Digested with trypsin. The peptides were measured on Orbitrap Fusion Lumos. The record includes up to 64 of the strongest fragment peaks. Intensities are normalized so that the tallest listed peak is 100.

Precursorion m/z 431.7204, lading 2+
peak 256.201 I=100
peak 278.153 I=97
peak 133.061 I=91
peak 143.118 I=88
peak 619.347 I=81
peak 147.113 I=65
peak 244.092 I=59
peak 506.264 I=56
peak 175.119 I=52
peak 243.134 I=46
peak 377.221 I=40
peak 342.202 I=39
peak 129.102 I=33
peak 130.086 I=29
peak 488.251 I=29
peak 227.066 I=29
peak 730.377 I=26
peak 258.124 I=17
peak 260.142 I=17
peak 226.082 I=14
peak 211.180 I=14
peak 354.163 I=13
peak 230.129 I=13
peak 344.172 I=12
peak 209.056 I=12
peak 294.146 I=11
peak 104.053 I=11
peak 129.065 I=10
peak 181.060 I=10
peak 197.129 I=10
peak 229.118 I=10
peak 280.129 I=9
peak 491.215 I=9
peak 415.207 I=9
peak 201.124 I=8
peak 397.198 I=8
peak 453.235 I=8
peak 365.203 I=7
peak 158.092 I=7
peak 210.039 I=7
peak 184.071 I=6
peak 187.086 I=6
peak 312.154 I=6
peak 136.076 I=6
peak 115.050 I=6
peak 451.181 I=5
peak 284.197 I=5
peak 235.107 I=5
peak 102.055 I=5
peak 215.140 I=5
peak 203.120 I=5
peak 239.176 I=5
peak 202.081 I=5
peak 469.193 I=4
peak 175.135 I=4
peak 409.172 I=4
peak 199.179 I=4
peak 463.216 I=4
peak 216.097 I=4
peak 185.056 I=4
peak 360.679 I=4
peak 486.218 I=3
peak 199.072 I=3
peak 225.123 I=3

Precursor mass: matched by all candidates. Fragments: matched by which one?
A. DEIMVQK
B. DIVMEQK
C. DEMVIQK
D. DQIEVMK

D fits best. A count of matched b and y ions gives 1 for A, 2 for B, 1 for C and 7 for D.

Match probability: 0.99
Peak annotations:
y1 +K 147.113
y2 +M 278.153
y3 +V 377.221
y4 +E 506.264
y5 +I 619.347
b2 +DQ 244.092
b4 +IE 486.218
y1-H2O 129.102
y1-NH3 130.086
y2-H2O 260.142
y4-H2O 488.251
y6-NH3 730.377
y6-H2O^2 365.203
b2-H2O 226.082
b2-NH3 227.066
b4-NH3 469.193
a2 216.097
internal EV-CO 201.124
internal IE-CO 215.140
internal IE-H2O 225.123
internal EV 229.118
internal IE 243.134
internal IEV 342.202
imm. E 102.055
imm. M 104.053